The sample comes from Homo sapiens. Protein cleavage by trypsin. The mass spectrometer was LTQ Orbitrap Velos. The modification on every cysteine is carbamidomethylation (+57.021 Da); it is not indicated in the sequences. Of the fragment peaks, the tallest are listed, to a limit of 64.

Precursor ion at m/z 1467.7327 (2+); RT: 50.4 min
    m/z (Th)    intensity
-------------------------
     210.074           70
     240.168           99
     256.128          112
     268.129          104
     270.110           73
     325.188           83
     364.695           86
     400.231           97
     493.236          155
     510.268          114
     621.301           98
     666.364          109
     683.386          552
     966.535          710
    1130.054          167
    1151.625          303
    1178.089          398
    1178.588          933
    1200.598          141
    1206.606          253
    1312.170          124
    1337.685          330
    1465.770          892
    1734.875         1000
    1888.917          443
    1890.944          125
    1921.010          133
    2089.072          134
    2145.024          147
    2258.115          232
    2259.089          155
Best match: GPTGPIGPP(ox)GPAGQPGDKGEGGAP(ox)GLP(ox)GIAGPR (0.35)
Marked peaks: 256.13 (b3), 268.13 (int(GPP(ox))), 270.11 (int(PGD)), 325.19 (int(GPIG)), 400.23 (y4), 666.36 (y7-17), 683.39 (y7), 966.54 (y10), 1151.63 (y13), 1178.09 (y26^2), 1178.59 (y26^2 M+1), 1200.60 (b14), 1206.61 (y27^2), 1337.69 (y15), 1465.77 (y16), 1734.88 (y19), 2258.12 (y25)